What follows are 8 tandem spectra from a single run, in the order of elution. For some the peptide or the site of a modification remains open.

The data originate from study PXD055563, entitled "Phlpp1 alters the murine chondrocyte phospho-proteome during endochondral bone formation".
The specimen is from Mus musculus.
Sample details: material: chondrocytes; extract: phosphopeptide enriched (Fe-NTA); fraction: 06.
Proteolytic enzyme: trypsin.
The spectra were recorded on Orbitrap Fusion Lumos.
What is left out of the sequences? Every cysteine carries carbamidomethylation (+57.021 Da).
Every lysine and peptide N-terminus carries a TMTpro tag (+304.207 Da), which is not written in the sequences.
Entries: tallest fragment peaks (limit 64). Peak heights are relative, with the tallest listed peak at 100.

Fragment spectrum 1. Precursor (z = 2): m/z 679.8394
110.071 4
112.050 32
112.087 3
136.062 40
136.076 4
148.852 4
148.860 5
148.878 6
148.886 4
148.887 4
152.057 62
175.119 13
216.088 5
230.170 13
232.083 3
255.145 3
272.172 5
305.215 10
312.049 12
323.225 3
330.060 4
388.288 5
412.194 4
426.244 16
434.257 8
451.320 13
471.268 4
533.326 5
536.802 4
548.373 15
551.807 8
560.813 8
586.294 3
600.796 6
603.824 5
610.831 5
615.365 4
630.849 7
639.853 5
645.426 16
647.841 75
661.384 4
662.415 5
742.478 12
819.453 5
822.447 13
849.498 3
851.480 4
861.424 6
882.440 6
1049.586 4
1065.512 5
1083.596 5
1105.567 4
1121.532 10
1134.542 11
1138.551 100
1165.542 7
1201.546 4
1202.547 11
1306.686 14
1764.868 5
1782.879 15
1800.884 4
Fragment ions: 175.12 y1; 434.26 b1; 533.33 b2; 661.38 b3; 819.45 b5; 861.42 y8-64; 647.84 precursor-64^2; 112.09 immonium R-17; 305.22 cleaved tag
Suggested sequence: EVQASM[Oxidation]MSR
Estimated confidence: tentative, 50%
Runners-up: EVQASMM[Oxidation]SR [tentative, 40%]

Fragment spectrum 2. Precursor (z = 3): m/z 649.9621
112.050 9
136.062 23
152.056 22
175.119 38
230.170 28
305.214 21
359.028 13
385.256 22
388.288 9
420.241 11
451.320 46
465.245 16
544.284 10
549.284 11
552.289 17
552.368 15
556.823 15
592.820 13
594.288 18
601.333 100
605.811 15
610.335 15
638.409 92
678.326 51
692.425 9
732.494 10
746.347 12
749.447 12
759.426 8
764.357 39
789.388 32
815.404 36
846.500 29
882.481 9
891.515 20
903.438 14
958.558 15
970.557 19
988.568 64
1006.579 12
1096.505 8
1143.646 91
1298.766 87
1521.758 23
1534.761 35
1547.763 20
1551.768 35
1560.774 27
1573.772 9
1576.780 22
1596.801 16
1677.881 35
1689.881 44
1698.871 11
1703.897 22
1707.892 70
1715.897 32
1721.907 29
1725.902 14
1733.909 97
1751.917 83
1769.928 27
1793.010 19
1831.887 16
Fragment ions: 175.12 y1; 385.26 y3; 638.41 y5; 465.25 b1; 594.29 b2; 891.52 y8-98; 988.57 y9-98; 764.36 b4-98; 305.21 cleaved tag
Suggested sequence: CETS[Phospho]PPSS[Phospho]PRPLR
Estimated confidence: leaning, 80%
Runners-up: CET[Phospho]SPPSS[Phospho]PRPLR [doubtful, 10%]; CETS[Phospho]PPS[Phospho]SPRPLR [doubtful, 5%]

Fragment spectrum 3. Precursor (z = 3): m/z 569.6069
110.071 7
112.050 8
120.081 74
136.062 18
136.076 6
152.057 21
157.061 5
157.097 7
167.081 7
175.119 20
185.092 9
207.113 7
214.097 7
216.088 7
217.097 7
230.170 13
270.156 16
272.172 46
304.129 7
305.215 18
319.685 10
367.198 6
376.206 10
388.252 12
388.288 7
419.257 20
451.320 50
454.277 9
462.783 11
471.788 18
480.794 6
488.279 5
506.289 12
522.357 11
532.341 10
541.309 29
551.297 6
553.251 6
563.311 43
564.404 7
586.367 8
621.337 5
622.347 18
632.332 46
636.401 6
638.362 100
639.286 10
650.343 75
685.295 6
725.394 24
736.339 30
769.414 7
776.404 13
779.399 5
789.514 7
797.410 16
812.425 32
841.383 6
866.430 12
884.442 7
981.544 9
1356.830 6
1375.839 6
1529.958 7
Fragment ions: 175.12 y1; 272.17 y2; 639.29 y5; 736.34 y6; 419.26 b1; 506.29 b2; 563.31 b3; 650.34 b4; 797.41 b5; 884.44 b6; 454.28 y4-98; 541.31 y5-98; 638.36 y6-98; 319.69 y6-98^2; 725.39 y7-98; 812.43 y8-98; 488.28 b2-18; 632.33 b4-18; 779.40 b5-18; 866.43 b6-18; 622.35 a4; 769.41 a5; 157.10 int(SP-28); 167.08 int(SP-18); 185.09 int(SP); 120.08 immonium F; 305.22 cleaved tag
Suggested sequence: NSGSFSSPSIS[Phospho]PR
Estimated confidence: confident, 98%
Runners-up: none found

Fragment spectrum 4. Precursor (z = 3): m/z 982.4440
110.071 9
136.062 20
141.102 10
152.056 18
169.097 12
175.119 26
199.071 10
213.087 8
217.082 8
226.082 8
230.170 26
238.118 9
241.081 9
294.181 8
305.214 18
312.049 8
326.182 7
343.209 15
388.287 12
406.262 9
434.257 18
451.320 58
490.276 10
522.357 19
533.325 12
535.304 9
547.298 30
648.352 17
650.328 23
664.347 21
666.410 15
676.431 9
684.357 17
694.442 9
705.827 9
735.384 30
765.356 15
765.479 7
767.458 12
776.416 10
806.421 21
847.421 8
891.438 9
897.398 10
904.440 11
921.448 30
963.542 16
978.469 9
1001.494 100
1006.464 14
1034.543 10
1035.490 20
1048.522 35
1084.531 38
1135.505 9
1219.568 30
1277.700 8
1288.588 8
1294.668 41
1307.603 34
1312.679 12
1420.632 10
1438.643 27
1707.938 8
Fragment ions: 175.12 y1; 343.21 y3; 490.28 y4; 547.30 y5; 684.36 y6; 847.42 y7; 904.44 y8; 1001.49 y9; 406.26 b1; 535.30 b2; 664.35 b3; 735.38 b4; 806.42 b5; 921.45 b6; 978.47 b7; 1035.49 b8; 326.18 y3-17; 1084.53 y10-98; 1294.67 y12-98; 141.10 int(PA-28); 169.10 int(PA); 110.07 immonium H; 305.21 cleaved tag
Suggested sequence: TEEAADGGM[Oxidation]QNEPLT[Phospho]PGYHGFPAR
Estimated confidence: confident, 99%
Runners-up: none found

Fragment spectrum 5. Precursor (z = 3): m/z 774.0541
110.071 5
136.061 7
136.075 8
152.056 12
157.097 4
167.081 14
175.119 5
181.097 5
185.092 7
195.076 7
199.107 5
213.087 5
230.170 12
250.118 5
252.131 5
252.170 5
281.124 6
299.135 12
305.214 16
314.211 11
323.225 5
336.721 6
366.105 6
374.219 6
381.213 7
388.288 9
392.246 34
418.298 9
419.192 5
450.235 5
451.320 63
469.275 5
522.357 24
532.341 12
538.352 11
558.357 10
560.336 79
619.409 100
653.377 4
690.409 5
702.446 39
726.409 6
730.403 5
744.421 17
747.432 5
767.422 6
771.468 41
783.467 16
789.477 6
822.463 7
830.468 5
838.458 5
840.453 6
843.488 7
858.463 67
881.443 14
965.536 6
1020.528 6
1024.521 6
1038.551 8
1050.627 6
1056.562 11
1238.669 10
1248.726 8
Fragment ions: 451.32 y1; 522.36 y2; 619.41 y3; 392.25 b1; 560.34 b3; 744.42 b5; 858.46 b6; 1056.56 b8; 702.45 y4-98; 789.48 y5-98; 726.41 b5-18; 840.45 b6-18; 1038.55 b8-18; 1238.67 b10-98; 532.34 a3; 830.47 a6; 157.10 int(PS-28); 167.08 int(PS-18); 181.10 int(PT-18); 185.09 int(PS); 199.11 int(PT); 281.12 int(PSN-18); 299.14 int(PSN); 366.11 int(PST[Phospho]); 305.21 cleaved tag
Suggested sequence: SPAPSNPTLS[Phospho]PST[Phospho]PAK
Estimated confidence: fairly confident, 90%
Runners-up: SPAPSNPTLS[Phospho]PS[Phospho]TPAK [doubtful, 10%]

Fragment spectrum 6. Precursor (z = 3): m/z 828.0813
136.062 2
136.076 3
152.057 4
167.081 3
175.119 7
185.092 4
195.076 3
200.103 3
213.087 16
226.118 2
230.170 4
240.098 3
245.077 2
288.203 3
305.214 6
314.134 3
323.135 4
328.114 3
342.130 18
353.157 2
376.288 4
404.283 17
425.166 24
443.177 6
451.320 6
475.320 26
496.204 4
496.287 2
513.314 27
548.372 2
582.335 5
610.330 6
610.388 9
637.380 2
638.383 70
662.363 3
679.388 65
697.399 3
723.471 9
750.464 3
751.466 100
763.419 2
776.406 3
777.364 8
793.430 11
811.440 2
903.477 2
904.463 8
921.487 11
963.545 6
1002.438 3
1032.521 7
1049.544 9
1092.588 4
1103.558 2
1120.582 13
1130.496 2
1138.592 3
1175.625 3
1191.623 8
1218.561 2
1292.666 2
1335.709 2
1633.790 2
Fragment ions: 175.12 y1; 288.20 y2; 513.31 y4; 777.36 y6; 1218.56 y10; 404.28 b1; 475.32 b2; 638.38 b3; 751.47 b4; 963.55 b6; 1092.59 b7; 1335.71 b10; 496.29 y4-17; 582.34 y5-98; 679.39 y6-98; 793.43 y7-98; 921.49 y8-98; 1002.44 y8-17; 1049.54 y9-98; 1130.50 y9-17; 1120.58 y10-98; 1191.62 y11-98; 1292.67 y12-98; 1633.79 y15-98; 1175.63 b8-18; 376.29 a1; 610.39 a3; 723.47 a4; 185.09 int(PD-28); 200.10 int(AQ); 213.09 int(PD); 226.12 int(PQ); 245.08 int(DE); 342.13 int(PDE); 443.18 int(PDET); 136.08 immonium Y; 305.21 cleaved tag
Suggested sequence: VAYIPDETAAQQNPS[Phospho]PQLR
Estimated confidence: confident, 99%
Runners-up: none found

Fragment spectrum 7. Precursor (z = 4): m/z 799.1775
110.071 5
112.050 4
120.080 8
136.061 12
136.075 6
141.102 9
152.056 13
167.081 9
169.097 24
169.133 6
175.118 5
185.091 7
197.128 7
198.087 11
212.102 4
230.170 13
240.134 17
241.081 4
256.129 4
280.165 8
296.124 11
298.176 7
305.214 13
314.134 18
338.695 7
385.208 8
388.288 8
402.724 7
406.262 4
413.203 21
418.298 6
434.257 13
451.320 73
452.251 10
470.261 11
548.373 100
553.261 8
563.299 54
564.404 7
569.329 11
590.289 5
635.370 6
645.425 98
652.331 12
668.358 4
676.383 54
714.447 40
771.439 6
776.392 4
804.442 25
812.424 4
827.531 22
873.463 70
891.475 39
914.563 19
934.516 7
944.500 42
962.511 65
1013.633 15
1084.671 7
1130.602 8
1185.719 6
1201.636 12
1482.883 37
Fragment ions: 451.32 y1; 548.37 y2; 645.43 y3; 812.42 y4; 434.26 b1; 563.30 b2; 676.38 b3; 804.44 b4; 891.48 b5; 962.51 b6; 1130.60 b8; 1201.64 b9; 714.45 y4-98; 827.53 y5-98; 914.56 y6-98; 1013.63 y7-98; 1084.67 y8-98; 1185.72 y9-98; 1482.88 y12-98; 873.46 b5-18; 944.50 b6-18; 406.26 a1; 934.52 a6; 141.10 int(AP-28); 167.08 int(PS-18); 169.10 int(AP); 169.13 int(VP-28); 185.09 int(PS); 197.13 int(VP); 240.13 int(APA); 256.13 int(SAP); 280.17 int(PVT-18); 296.12 int(PSE-18); 298.18 int(PVT); 314.13 int(PSE); 413.20 int(PSEV); 470.26 int(PVTTA); 553.26 int(PAAPSE); 569.33 int(PVTTAV); 305.21 cleaved tag
Suggested sequence: EELQSAPAAPSEVPVTTAVSLS[Phospho]PPK
Estimated confidence: confident, 99%
Runners-up: none found

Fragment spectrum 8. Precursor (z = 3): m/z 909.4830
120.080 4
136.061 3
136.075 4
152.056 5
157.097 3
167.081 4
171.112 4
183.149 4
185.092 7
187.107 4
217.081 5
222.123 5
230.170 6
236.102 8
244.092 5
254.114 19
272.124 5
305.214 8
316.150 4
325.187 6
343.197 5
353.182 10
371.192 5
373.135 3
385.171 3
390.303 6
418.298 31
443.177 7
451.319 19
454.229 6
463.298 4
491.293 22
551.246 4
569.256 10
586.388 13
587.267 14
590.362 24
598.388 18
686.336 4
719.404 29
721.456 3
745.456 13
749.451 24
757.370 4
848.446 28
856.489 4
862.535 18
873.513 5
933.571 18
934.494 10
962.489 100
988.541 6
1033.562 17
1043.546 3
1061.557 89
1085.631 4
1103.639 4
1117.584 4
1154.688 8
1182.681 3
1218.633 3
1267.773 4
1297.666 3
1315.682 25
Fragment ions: 451.32 y1; 598.39 y2; 745.46 y3; 873.51 y4; 988.54 y5; 1117.58 y6; 1218.63 y7; 1315.68 y8; 418.30 b1; 586.39 b3; 749.45 b4; 862.54 b5; 933.57 b6; 856.49 y4-17; 1297.67 y8-18; 848.45 y12-98^2; 1103.64 b8-98; 390.30 a1; 721.46 a4; 373.14 int(EDQ); 443.18 int(PTED); 120.08 immonium F; 136.08 immonium Y; 305.21 cleaved tag
Suggested sequence: LPAYLATS[Phospho]PIPTEDQFFK
Estimated confidence: fairly confident, 90%
Runners-up: LPAYLAT[Phospho]SPIPTEDQFFK [doubtful, 5%]